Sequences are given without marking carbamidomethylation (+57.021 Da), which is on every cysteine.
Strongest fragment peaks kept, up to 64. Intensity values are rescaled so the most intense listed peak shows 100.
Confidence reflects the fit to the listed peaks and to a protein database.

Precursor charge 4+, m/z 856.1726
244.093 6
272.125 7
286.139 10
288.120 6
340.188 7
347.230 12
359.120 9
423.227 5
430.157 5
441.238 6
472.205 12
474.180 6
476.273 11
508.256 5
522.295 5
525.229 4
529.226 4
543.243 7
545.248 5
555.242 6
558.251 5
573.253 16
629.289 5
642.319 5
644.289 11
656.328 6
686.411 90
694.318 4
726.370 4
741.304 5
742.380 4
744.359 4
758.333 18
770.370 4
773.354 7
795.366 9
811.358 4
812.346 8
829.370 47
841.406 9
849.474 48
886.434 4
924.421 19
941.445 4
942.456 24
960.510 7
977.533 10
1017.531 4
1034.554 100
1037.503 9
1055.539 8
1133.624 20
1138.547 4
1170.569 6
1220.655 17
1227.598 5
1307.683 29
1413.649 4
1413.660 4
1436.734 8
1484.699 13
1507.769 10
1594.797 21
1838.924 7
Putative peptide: AEASDVANAILDGADAVMLSAESSVGQYPIETVK
Match probability: 0.99
Other contenders: none
Precursor error: +0.2 ppm | Organism: Streptomyces rimosus | Neutral mass: 3420.661 Da
Fragment ions: 244.093: internal-DGA | 272.125: b3 | 286.139: internal-DVA | 288.120: internal-EAS | 340.188: internal-PIE | 347.230: y3 | 359.120: internal-DGAD | 441.238: internal-PIET | 474.180: b5 | 476.273: y4 | 555.242: b6-H2O | 573.253: b6 | 644.289: b7 | 686.411: y6 | 741.304: b8-NH3 | 758.333: b8 | 811.358: b9-H2O | 812.346: b9-NH3 | 829.370: b9 | 849.474: y7 | 942.456: b10 | 960.510: y8-NH3 | 977.533: y8 | 1017.531: y9-NH3 | 1034.554: y9 | 1055.539: b11 | 1133.624: y10 | 1170.569: b12 | 1220.655: y11 | 1227.598: b13 | 1307.683: y12 | 1413.649: b15 | 1436.734: y13 | 1484.699: b16 | 1507.769: y14 | 1594.797: y15 | 1838.924: y17

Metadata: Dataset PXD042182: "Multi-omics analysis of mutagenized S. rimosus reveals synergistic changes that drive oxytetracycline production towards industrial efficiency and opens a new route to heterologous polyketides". The sample analysed here came from Streptomyces rimosus subsp. rimosus. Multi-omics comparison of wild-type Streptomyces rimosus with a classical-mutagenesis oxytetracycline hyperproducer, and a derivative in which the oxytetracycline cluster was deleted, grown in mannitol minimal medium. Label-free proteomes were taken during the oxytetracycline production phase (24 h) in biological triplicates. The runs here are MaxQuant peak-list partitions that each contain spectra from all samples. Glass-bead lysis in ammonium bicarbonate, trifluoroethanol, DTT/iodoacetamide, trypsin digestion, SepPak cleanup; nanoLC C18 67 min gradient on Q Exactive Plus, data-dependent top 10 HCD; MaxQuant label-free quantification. The protease used was trypsin. Multiply charged fragments may be listed at their singly charged m/z, since the data were charge-deconvoluted.